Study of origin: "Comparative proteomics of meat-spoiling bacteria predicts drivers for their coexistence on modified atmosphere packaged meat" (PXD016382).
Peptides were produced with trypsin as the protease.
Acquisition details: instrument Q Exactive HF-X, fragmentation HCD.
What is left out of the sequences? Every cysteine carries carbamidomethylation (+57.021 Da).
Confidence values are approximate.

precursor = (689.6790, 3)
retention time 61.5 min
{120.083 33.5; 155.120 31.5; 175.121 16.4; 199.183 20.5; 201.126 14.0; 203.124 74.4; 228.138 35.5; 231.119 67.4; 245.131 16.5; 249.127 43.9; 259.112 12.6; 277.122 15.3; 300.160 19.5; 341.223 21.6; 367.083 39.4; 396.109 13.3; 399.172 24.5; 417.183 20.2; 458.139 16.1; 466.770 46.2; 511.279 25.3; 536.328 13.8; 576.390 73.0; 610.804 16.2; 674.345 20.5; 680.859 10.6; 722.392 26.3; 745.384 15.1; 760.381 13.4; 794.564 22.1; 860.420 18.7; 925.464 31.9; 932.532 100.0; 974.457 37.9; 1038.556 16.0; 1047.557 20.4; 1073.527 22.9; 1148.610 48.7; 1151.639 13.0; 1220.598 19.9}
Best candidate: EFASLADIFVNDAFGAAH[+15.9949]R 35%
Ions assigned: 175.121 is y1+ | 674.345 is y6+ | 745.384 is y7+ | 860.420 is y8+ | 974.457 is y9+ | 1073.527 is y10+ | 1220.598 is y11+ | 610.804 is y11++ | 760.381 is y14++ | 277.122 is b2+ | 259.112 is b2-H2O+ | 417.183 is b4-H2O+ | 249.127 is a2+ | 300.160 is internal LAD | 120.083 is Imm-F